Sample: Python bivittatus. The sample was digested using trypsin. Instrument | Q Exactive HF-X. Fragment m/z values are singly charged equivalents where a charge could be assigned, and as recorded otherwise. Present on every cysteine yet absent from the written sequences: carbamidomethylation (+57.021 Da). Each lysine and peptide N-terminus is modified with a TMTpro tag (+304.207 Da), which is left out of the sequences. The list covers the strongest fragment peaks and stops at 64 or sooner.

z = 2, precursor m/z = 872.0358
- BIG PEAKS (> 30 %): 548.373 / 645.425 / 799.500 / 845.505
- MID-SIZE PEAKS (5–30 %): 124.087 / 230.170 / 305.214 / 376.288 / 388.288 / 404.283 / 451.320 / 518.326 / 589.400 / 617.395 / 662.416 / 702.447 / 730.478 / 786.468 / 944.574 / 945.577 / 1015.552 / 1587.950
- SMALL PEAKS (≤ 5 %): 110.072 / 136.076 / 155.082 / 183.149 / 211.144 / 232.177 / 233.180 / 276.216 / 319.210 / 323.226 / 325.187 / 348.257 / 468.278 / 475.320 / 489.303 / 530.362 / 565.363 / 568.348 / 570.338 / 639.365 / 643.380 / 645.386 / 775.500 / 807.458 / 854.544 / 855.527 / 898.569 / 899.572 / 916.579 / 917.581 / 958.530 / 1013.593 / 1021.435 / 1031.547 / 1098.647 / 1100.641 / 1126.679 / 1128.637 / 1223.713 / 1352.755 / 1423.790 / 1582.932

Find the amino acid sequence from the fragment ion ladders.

Neutral mass 1742.057 Da (precursor m/z 872.0358, 2+).

y ions read from the C-terminal end; the starting point is water plus a proton (19.018):
y1 451.320: +432.302 = K(+304.21)
y2 548.373: +97.053 = P
y3 645.425: +97.052 = P
y4 702.447: +57.022 = G
y5 799.500: +97.053 = P
y6 898.569: +99.069 = V
y7 1013.593: +115.024 = D
y8 1126.679: +113.086 = L/I
Gap between the last y ion and the whole peptide (MH+): 616.39 = a stretch that the mass alone does not identify

We read the b series from the N-terminus, starting from a proton (1.007):
b1 404.283: +403.276 = V with the terminal +304.21
b2 518.326: +114.043 = N
b3 617.395: +99.069 = V
b4 730.478: +113.083 = L/I
b5 845.505: +115.027 = D
b6 944.574: +99.069 = V
b8 1098.647: +154.073 = a mass that would fit G + P
Remaining mass between the last b ion and MH+ - H2O: 626.41 = a stretch that the mass alone does not identify

We match the spectrum to VNVLDVPGPPK, calculated mass 1742.059 Da. Caveat: nothing in these steps tells L from I.

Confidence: confident
Annotation: 451.320 (y1), 548.373 (y2), 645.425 (y3), 702.447 (y4), 799.500 (y5), 898.569 (y6), 1013.593 (y7), 1126.679 (y8), 404.283 (b1), 518.326 (b2), 617.395 (b3), 730.478 (b4), 845.505 (b5), 944.574 (b6), 1098.647 (b8), 530.362 (y2-H2O), 376.288 (a1), 589.400 (a3), 916.579 (a6), 155.082 (PG internal), 305.214 (tag ion)